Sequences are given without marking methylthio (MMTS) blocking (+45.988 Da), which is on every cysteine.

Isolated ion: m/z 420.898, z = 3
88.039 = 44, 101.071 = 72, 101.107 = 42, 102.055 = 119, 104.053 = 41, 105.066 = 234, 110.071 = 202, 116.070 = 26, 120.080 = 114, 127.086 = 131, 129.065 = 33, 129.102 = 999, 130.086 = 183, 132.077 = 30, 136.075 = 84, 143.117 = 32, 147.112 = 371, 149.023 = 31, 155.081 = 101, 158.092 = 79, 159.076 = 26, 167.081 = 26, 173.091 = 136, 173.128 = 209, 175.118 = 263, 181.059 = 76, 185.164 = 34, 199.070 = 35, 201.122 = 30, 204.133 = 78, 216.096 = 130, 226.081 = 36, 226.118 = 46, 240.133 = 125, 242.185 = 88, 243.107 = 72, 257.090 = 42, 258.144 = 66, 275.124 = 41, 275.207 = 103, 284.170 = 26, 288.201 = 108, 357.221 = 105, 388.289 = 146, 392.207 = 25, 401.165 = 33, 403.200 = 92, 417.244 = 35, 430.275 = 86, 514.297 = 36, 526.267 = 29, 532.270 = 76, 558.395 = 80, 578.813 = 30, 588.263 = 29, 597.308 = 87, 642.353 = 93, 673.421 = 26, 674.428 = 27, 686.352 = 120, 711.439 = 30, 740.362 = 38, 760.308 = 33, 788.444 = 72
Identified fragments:
147.11  y1
275.21  y2
388.29  y3
558.40  y5
673.42  y6
788.44  y7
216.10  b2
588.26  b5
760.31  b7
129.10  y1-H2O
130.09  y1-NH3
514.30  y9-H2O^2
578.81  y10-NH3^2
199.07  b2-NH3
401.17  int. N[Deamidated]DGL
88.04  imm D
101.07  imm Q
101.11  imm K
102.06  imm E
Match: SQEKN[Deamidated]DGLLKK (99%)
Molecular formula: C53H93N15O20; Cleavages seen: 8 of 10; Residues whose order the peaks leave open: S1-Q2, E3-K4

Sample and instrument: The material is from Saccharomyces cerevisiae. Conditions of this sample: material: whole cell lysate, affinity pulldown eluate; medium: YPD; time: mid-exponential phase. Protease for the digest: trypsin. Mass spectrometer used: Q Exactive.